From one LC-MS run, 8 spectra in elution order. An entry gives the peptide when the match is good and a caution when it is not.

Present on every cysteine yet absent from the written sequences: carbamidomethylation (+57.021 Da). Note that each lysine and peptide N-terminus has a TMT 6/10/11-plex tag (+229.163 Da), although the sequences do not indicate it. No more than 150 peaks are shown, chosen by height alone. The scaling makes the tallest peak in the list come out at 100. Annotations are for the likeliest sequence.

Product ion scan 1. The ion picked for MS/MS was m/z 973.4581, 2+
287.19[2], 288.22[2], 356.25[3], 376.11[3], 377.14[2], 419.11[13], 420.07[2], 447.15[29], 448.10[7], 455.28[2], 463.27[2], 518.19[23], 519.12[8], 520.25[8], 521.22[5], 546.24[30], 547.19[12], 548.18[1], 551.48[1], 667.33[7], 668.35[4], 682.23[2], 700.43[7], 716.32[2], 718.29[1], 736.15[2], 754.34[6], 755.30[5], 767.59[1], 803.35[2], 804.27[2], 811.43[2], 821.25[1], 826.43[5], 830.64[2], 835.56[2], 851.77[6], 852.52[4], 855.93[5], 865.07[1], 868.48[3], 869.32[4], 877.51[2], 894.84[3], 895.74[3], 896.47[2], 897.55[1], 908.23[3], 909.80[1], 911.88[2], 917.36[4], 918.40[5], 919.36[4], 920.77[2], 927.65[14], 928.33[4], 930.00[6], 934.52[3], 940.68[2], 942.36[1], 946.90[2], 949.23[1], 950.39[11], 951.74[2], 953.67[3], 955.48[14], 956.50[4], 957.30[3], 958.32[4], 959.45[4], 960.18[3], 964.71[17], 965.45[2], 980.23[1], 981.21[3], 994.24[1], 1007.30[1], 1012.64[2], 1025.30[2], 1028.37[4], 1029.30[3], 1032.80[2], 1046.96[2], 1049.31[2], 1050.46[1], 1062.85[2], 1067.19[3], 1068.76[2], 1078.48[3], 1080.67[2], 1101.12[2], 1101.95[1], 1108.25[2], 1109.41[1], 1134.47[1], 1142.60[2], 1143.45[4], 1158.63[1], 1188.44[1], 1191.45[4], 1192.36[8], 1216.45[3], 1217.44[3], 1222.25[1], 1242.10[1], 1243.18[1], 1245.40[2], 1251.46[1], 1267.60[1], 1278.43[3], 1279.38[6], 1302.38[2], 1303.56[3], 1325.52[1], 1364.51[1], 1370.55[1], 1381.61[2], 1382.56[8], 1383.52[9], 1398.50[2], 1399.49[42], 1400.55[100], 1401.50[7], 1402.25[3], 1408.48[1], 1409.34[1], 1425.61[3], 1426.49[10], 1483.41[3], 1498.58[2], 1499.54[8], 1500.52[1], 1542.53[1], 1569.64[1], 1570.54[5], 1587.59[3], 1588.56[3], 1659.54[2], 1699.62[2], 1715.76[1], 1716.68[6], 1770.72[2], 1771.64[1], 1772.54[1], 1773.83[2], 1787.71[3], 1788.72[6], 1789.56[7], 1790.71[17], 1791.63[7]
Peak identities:
  376.11 y1
  419.11 a2
  447.15 b2
  448.10 b2 13C
  463.27 y2
  518.19 a3
  520.25 y3
  546.24 b3
  547.19 b3 13C
  667.33 y4
  668.35 y4 13C
  754.34 y5
  803.35 b5
  868.48 y6
  918.40 b6
  919.36 b6 13C
  964.71 prec-H2O++
  1028.37 y7
  1029.30 y7 13C
  1078.48 b7
  1143.45 y8
  1192.36 b8
  1279.38 b9
  1303.56 y9
  1382.56 y10-H2O
  1383.52 y10-NH3
  1398.50 a10
  1400.55 y10
  1401.50 y10 13C
  1426.49 b10
  1499.54 y11
  1500.52 y11 13C
  1570.54 b12
Hits:
- GCVPCN[+0.9840]CNSFGSK | 0.65
- GCVPCNCN[+0.9840]SFGSK | 0.25

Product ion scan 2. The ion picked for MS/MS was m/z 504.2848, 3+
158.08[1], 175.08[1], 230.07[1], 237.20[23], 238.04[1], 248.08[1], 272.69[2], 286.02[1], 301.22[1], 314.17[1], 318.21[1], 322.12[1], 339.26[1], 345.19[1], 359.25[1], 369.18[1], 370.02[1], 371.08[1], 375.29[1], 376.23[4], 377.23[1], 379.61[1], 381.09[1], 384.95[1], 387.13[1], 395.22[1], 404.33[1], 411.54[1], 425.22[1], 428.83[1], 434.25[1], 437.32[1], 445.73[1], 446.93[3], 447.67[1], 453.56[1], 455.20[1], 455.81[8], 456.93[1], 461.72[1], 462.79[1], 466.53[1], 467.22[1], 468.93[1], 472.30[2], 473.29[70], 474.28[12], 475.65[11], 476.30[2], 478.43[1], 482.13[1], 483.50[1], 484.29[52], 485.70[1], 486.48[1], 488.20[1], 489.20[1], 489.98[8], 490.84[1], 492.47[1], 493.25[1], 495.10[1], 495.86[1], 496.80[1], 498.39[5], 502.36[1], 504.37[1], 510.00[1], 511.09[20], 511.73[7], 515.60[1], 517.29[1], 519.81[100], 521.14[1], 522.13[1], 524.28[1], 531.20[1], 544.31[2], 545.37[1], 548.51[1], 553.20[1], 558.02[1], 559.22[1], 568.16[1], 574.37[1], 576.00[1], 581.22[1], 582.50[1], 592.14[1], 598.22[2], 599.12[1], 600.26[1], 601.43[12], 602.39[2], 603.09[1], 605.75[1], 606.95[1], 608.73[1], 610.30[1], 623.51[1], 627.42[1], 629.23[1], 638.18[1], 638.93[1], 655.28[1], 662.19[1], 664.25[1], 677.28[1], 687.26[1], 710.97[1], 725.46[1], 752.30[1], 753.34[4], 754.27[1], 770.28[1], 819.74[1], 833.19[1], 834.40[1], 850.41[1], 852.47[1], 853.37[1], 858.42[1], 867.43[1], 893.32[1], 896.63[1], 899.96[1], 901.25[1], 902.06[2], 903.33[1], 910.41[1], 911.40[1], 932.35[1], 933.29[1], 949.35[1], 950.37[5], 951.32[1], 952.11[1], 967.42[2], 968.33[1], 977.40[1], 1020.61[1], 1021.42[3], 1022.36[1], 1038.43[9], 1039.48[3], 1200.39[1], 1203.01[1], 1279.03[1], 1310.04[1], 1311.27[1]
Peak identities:
  237.20 y2++
  376.23 y1
  446.93 b6-H2O++
  455.81 b6++
  473.29 y2
  474.28 y2 13C
  475.65 b7-NH3++ or b7-H2O++
  484.29 b7++
  498.39 prec-H2O+++
  511.09 b8-H2O++ or b8-NH3++
  519.81 b8++
  601.43 y4
  602.39 y4 13C
  753.34 b5
  754.27 b5 13C
  950.37 b7-NH3
  951.32 b7-NH3 13C
  1021.42 b8-NH3
  1022.36 b8-NH3 13C
  1038.43 b8
  1039.48 b8 13C
Hits:
- FFGGDR[+0.9840]GAPK | 0.90
Order not fixed by the main ion series: F1-D5

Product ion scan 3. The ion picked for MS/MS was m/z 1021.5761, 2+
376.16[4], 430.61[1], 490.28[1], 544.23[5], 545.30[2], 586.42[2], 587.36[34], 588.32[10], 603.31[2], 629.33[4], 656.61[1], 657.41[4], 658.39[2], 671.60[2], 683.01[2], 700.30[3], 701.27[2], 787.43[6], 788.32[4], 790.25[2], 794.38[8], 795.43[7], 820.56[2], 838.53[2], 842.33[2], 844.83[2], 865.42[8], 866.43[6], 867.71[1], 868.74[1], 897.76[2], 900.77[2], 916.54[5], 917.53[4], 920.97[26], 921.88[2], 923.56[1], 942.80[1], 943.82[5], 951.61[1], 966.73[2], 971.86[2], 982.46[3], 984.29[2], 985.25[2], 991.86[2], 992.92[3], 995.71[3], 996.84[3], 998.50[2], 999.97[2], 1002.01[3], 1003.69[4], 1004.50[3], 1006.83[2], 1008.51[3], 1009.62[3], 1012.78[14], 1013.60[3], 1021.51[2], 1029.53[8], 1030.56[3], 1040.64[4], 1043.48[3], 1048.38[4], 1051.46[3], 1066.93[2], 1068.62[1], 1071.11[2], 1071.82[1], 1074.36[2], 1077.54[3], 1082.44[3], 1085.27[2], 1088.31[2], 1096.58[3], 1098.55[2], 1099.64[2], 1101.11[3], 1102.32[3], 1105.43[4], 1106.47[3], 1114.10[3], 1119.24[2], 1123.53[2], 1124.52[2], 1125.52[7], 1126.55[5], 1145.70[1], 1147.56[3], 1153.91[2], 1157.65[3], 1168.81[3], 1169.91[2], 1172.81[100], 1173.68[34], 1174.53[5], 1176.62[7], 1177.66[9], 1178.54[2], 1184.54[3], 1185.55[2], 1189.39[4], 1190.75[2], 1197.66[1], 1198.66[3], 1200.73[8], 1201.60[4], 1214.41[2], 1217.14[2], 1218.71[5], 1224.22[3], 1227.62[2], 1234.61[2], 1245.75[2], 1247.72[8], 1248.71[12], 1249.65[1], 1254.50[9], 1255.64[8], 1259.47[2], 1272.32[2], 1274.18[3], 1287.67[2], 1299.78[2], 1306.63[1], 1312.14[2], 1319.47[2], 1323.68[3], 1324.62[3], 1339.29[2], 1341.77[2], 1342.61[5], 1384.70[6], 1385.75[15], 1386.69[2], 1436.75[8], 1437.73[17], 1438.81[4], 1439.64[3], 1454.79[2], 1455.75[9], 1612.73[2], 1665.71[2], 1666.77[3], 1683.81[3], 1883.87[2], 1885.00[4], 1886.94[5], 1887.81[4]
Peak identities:
  376.16 y1
  490.28 y2
  544.23 b3
  545.30 b3 13C
  587.36 y3
  588.32 y3 13C
  629.33 a4
  657.41 b4
  700.30 y4
  787.43 y5
  788.32 y5 13C
  794.38 b5
  865.42 b6
  866.43 b6 13C
  916.54 y6
  1012.78 prec-NH3++
  1029.53 y7
  1030.56 y7 13C
  1125.52 b8
  1126.55 b8 13C
  1176.62 y8
  1247.72 y9
  1254.50 b9
  1255.64 b9 13C
  1323.68 b10-H2O
  1324.62 b10-NH3
  1341.77 b10
  1384.70 y10
  1436.75 b11-H2O
  1437.73 b11-NH3
  1438.81 b11-NH3 13C
  1454.79 b11
Hits:
- EANIHAFIESLPNK as its M+1 isotope | 0.35
- EAN[+0.9840]IHAFIESLPNK | 0.35
- EANIHAFIESLPN[+0.9840]K | 0.10

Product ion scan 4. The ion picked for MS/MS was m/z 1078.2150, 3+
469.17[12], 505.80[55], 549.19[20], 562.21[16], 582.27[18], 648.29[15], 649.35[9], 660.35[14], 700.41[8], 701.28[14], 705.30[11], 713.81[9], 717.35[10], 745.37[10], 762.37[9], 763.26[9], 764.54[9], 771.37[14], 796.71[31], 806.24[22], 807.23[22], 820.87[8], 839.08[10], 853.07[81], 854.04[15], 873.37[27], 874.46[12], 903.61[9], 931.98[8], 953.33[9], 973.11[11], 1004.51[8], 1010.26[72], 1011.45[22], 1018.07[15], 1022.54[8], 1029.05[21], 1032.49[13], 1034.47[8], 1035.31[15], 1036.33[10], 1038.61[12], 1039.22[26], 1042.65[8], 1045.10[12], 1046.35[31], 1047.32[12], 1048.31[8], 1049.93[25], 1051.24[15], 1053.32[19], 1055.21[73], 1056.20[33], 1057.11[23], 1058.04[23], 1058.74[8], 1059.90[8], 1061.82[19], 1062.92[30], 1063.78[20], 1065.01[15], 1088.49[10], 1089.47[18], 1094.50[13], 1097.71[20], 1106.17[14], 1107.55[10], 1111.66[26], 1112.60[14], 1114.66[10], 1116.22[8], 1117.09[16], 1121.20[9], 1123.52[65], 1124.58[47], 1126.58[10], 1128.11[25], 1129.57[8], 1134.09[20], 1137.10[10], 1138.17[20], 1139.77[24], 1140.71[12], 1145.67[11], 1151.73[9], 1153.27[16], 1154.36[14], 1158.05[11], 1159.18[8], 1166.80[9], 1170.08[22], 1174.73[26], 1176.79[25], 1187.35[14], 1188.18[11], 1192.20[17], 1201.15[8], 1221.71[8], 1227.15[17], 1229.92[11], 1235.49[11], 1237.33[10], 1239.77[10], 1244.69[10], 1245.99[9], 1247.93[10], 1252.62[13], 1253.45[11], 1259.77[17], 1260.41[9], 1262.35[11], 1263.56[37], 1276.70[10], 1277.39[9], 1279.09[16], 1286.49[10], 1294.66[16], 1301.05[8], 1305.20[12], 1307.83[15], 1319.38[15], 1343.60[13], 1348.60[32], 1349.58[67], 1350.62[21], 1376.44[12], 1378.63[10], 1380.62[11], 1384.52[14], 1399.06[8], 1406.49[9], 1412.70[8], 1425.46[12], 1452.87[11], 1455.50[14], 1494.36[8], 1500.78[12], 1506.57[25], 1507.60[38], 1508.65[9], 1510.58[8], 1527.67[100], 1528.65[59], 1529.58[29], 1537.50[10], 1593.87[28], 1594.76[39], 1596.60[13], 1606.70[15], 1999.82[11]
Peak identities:
  505.80 b7++
  562.21 b8++
  660.35 b10++
  717.35 a5
  745.37 b5
  796.71 b13++
  853.07 b14++
  873.37 b6
  874.46 b6 13C
  1055.21 b18++
  1111.66 b19++
  1123.52 b8
  1124.58 b8 13C
  1221.71 b21++
  1244.69 y23++
  1452.87 y27++
  1510.58 y14-H2O
Hits:
- VVTSEQHIPVSANLPSGYLGYQ[+0.9840]ELGMGR | 0.40
- VVTSEQ[+0.9840]HIPVSANLPSGYLGYQELGMGR | 0.30

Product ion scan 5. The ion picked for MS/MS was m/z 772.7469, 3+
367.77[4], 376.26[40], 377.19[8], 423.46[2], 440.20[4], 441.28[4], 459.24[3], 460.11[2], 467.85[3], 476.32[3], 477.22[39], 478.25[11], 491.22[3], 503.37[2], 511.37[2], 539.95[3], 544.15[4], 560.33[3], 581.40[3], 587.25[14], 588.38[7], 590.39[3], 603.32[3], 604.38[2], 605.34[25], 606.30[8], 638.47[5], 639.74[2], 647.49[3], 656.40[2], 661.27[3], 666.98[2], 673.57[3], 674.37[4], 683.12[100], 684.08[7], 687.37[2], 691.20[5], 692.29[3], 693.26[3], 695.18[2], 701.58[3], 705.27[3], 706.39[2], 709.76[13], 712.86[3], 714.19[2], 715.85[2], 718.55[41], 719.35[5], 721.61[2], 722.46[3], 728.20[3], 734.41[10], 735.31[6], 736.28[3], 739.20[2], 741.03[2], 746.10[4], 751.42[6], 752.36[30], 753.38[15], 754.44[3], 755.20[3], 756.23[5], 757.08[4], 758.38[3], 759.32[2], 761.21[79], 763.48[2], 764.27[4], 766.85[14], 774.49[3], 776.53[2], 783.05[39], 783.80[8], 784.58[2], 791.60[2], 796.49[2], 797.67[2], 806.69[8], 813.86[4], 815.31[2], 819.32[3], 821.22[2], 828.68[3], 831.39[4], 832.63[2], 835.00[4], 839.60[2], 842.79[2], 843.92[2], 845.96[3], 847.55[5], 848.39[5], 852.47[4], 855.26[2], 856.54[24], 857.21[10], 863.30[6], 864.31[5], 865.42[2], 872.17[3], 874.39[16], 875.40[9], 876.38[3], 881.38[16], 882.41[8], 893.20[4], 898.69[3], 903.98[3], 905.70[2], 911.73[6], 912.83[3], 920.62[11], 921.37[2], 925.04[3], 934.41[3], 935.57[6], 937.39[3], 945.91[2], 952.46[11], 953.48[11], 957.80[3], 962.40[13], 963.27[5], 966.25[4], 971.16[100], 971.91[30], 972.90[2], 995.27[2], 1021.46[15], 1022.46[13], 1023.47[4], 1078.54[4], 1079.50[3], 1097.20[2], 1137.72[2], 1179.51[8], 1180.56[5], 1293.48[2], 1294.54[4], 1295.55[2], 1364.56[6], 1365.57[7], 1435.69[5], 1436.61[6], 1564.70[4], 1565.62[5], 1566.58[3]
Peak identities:
  376.26 y1
  377.19 y1 13C
  440.20 b2
  459.24 y2-H2O
  477.22 y2
  478.25 y2 13C
  587.25 y3-H2O
  588.38 y3-H2O 13C
  603.32 b3
  605.34 y3
  606.30 y3 13C
  683.12 b11++
  709.76 b12-H2O++ or b12-NH3++
  718.55 b12++
  734.41 y4-H2O
  752.36 y4
  753.38 y4 13C
  766.85 prec-H2O+++
  783.05 b13++
  856.54 b14++
  857.21 y14++
  874.39 b6
  875.40 b6 13C
  881.38 y5
  882.41 y5 13C
  920.62 b15++
  934.41 y6-H2O
  952.46 y6
  962.40 b16-H2O++ or b16-NH3++
  971.16 b16++
  1021.46 b7
  1078.54 b8
  1079.50 b8 13C
  1179.51 b9
  1180.56 b9 13C
  1295.55 y10
  1364.56 b11
  1435.69 b12
  1564.70 b13
Hits:
- PLYGDVFGTNAAEFQTK | 0.90
Order not fixed by the main ion series: P1-L2, G4-V6, N10-A11

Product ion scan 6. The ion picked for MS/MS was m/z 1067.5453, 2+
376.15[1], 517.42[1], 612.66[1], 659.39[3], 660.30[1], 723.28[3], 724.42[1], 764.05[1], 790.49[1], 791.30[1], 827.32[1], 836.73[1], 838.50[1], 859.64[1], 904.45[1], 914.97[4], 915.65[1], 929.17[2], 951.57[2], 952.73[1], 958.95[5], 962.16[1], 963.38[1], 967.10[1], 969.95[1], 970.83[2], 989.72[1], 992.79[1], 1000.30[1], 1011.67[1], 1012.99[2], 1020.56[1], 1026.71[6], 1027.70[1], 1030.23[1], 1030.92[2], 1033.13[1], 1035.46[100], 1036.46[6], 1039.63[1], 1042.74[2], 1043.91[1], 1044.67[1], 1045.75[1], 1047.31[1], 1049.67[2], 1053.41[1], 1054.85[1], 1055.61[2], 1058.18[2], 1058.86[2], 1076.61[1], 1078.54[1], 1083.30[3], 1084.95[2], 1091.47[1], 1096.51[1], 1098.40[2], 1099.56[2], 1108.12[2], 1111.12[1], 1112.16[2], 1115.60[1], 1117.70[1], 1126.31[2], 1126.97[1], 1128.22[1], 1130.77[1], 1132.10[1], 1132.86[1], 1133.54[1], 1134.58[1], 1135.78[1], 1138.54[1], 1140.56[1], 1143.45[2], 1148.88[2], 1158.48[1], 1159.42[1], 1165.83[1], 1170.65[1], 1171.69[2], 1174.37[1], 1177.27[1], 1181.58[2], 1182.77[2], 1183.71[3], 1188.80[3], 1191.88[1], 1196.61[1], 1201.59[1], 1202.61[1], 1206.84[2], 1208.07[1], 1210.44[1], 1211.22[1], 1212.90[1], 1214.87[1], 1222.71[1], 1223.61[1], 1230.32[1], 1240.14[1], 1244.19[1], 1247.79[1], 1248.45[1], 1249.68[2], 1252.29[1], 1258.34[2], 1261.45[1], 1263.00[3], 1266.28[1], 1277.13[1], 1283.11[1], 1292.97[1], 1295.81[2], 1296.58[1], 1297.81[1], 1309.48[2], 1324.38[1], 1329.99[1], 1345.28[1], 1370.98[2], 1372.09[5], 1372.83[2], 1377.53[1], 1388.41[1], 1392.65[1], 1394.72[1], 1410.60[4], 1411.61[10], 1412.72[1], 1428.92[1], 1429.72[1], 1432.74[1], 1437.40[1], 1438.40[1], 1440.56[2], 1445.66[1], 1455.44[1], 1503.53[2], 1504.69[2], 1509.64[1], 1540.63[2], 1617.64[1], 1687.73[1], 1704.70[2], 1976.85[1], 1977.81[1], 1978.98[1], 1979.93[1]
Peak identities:
  723.28 y4
  724.42 y4 13C
  951.57 y6
  952.73 y6 13C
  1183.71 b8
  1411.61 b10
  1412.72 b10 13C
  1540.63 b11
Hits:
- SLSLCN[+0.9840]MFLDEM[+15.9949]AK | 0.70
- SLSLCNMFLDEM[+15.9949]AK as its M+1 isotope | 0.20

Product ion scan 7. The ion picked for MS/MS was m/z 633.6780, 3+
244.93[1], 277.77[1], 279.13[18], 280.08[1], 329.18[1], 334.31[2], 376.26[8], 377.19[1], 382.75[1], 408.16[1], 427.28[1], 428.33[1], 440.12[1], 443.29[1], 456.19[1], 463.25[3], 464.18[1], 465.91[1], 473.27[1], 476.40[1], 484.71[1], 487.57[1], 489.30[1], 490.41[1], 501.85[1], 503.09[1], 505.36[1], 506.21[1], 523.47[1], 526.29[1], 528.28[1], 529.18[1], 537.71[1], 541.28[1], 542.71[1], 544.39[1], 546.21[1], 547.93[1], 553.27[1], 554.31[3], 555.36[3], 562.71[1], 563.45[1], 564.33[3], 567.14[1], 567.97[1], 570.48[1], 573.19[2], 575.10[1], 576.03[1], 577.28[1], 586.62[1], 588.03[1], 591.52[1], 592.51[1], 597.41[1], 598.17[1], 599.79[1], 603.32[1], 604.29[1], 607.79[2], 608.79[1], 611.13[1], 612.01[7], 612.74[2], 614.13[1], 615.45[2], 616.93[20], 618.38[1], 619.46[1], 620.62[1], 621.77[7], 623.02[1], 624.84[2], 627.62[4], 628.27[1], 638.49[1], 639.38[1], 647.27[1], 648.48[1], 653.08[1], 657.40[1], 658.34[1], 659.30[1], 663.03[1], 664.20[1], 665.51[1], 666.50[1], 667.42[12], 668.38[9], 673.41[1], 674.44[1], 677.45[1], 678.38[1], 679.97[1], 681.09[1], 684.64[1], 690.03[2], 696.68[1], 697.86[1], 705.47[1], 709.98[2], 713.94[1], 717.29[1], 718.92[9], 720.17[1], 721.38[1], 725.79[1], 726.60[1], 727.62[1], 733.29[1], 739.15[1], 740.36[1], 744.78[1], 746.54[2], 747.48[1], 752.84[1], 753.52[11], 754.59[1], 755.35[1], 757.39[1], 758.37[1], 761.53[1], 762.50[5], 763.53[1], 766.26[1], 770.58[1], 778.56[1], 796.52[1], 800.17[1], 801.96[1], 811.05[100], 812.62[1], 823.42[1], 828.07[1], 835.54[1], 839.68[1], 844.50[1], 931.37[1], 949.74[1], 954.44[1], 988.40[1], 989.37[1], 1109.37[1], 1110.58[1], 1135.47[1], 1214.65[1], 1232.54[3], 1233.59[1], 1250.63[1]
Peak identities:
  279.13 y2
  554.31 b3
  607.79 y11-H2O++
  616.93 y11++
  621.77 b10++
  627.62 prec-H2O+++
  667.42 b4
  811.05 b13++
  1232.54 y11
  1233.59 y11 13C
Hits:
- VPQIPFGSSVHIEPY | 0.90
Order not fixed by the main ion series: V1-Q3, P5-V10, H11-E13, P14-Y15

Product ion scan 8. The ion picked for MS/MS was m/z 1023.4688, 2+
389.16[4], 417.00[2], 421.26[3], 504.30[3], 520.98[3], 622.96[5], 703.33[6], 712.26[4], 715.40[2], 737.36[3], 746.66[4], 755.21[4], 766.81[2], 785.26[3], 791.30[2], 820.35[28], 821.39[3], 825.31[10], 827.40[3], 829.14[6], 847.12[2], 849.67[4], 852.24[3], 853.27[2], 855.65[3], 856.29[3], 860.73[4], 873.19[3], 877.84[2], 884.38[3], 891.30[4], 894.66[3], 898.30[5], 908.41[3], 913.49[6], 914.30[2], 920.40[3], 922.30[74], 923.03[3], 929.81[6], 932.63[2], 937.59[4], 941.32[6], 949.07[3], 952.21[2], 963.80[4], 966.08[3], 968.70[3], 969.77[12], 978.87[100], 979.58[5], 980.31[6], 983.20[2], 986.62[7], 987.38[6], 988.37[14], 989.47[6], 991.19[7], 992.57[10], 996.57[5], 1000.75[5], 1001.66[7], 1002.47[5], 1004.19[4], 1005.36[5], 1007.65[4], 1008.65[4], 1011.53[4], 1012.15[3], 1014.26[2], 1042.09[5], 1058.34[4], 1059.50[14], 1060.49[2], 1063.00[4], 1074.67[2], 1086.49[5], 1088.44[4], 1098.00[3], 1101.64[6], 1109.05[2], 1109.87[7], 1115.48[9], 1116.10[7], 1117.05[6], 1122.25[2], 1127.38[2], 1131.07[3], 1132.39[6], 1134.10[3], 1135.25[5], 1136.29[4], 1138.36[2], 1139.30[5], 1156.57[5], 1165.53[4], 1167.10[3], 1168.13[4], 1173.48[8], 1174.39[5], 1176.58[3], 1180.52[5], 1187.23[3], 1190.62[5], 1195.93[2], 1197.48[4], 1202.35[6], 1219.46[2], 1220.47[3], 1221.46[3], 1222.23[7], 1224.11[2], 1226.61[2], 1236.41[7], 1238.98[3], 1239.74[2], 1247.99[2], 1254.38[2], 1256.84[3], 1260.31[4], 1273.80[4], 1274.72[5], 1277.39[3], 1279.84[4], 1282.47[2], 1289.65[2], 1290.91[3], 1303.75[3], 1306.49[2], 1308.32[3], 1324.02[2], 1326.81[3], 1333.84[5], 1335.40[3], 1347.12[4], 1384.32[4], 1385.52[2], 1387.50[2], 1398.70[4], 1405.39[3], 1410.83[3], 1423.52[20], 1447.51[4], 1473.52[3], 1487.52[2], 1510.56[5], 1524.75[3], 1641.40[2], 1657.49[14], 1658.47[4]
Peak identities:
  389.16 y3
  825.31 b5
  988.37 b6
  989.47 b6 13C
  1059.50 b7
  1060.49 b7 13C
  1173.48 b8
  1174.39 b8 13C
  1221.46 y10
  1423.52 b10
  1510.56 b11
  1657.49 b12
  1658.47 b12 13C
Hits:
- GTCNYYANSYSFWLA | 0.99
Order not fixed by the main ion series: G1-Y5, S9-Y10, W13-A15

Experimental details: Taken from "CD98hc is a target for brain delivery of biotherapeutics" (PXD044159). Sample organism: Homo sapiens. Peptides were produced with trypsin as the protease. MS instrument: Orbitrap Fusion | fragmentation: CID. Low-resolution MS/MS; allow 0.5 m/z on fragment masses.